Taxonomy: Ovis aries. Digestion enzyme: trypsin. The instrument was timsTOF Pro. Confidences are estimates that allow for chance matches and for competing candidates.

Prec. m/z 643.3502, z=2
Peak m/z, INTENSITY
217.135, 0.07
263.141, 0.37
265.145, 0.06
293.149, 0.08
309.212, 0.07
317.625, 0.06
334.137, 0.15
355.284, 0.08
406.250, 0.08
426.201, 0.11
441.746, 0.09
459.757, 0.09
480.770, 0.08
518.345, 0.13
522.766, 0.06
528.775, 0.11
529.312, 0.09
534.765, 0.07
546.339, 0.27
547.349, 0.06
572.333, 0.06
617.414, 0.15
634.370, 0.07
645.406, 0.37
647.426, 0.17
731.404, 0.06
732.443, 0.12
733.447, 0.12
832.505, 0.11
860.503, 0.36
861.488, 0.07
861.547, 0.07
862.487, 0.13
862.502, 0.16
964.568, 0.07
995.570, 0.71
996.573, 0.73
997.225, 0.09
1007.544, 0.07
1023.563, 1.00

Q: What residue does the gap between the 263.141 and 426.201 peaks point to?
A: Difference 163.060, in line with tyrosine (Y) (residue mass 163.063).

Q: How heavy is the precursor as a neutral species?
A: Using (m/z − 1.00728) × 2, the mass is 1284.686 Da.

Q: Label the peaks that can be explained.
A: 263.141 (y(2)), 426.201 (y(3)), 546.339 (b(4)), 645.406 (b(5)), 732.443 (b(6)), 860.503 (b(7)), 1023.563 (b(8)), 529.312 (b(4)-NH3), 355.284 (a(3)), 518.345 (a(4)), 617.414 (a(5)), 832.505 (a(7)), 995.570 (a(8)), 996.573 (a(8)+i)

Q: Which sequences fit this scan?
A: LRIYVSQYPF (prob. 99%)

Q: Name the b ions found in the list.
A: b4, b5, b6, b7 and b8.

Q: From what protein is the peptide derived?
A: Fibulin-5 (JEQ12_007989, A0A6P3TB39), residues 452 to 461 (not unique: other genes encoding it, 1).

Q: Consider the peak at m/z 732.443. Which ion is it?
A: m/z 732.443, ion b(6), the first 6 residues (LRIYVS), charge 1+.